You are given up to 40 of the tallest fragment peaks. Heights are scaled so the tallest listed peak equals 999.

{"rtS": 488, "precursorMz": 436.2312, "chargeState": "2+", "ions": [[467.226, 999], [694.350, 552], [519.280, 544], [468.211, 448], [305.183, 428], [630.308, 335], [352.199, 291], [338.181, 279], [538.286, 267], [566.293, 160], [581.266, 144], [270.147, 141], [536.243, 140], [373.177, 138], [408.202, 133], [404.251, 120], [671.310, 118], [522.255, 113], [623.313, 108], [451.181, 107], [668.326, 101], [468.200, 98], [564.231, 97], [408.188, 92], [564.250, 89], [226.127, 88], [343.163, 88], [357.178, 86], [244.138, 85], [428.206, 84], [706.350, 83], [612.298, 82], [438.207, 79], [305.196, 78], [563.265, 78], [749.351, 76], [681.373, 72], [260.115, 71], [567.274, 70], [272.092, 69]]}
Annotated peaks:
305.183,y3
343.163,int. QDV
357.178,int. LQD
404.251,y4
451.181,b4-NH3
468.211,b4
519.280,y5
567.274,b5
630.308,y6-NH3
668.326,b6
Putative peptide: (-17.03)-QLQDVTGK [near certain, 99%]
Formula: C37H62N10O14; Theoretical neutral mass: 870.4447 Da; Matched intensity: 32%; Observed mass: 870.448 Da; Order not shown by the fragments: Q1-Q3, G7-K8

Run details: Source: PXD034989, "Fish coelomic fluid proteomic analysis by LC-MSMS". Peptides were produced with trypsin as the protease. Mass spectrometer used: timsTOF Pro.